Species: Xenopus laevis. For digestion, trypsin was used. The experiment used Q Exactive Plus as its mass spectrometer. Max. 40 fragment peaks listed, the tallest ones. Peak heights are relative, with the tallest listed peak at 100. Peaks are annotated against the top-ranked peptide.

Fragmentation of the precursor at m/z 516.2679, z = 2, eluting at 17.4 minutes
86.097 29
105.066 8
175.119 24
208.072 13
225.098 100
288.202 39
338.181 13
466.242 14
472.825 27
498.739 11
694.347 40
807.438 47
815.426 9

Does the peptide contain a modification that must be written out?
None to report.

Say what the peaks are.
86.097 (immonium L/I) | 175.119 (y1) | 225.098 (b2) | 338.181 (b3) | 466.242 (y3) | 694.347 (b6) | 807.438 (y6)

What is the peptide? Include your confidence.
SHILDQYR
How sure: 99%

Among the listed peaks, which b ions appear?
b2, b3 and b6.

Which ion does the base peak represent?
Identity of m/z 225.098: b2 - the first 2 residues (SH), charge 1+.

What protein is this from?
Cystathionine beta-synthase (cbs.L, Q7ZXW6), residues 213 to 220 (shared; other genes: 3).